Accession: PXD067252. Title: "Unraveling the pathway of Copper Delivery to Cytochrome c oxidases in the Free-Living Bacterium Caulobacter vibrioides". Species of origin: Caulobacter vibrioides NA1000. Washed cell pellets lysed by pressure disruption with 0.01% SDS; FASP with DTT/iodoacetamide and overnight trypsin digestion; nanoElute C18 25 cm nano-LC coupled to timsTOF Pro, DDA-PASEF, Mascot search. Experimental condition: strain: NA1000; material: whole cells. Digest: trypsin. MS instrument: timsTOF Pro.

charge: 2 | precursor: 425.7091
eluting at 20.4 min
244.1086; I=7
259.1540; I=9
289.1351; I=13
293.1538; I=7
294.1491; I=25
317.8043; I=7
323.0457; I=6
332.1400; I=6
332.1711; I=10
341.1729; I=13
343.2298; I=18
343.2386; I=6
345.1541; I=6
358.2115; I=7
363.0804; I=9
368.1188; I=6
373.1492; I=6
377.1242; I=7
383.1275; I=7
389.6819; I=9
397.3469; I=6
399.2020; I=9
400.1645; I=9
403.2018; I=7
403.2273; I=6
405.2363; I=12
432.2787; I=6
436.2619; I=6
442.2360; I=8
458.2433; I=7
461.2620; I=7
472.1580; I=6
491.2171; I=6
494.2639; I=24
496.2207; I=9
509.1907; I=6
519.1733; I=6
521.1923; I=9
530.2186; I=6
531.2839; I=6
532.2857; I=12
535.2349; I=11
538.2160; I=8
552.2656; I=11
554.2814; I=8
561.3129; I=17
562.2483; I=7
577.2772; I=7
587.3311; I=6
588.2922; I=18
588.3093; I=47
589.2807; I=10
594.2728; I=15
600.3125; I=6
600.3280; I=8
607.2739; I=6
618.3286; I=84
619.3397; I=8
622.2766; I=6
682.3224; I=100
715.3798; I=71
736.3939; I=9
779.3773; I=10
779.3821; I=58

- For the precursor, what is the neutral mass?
  By the relation M = (m/z − 1.00728) × 2, M is 849.404 Da.

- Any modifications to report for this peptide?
  Yes. To be listed: oxidation on M7.

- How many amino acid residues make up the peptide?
  The peptide has 8 residues.

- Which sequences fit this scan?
  APGMSLM[+15.9949]K
Certainty: 98%

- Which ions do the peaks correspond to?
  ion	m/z
y2	294.1491
y4	494.2639
y6-CH4SO	618.3286
y6	682.3224
y7-CH4SO	715.3798
y7	779.3773

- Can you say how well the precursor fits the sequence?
  The calculated value is m/z 425.7117, and the resulting error is -6.1 ppm.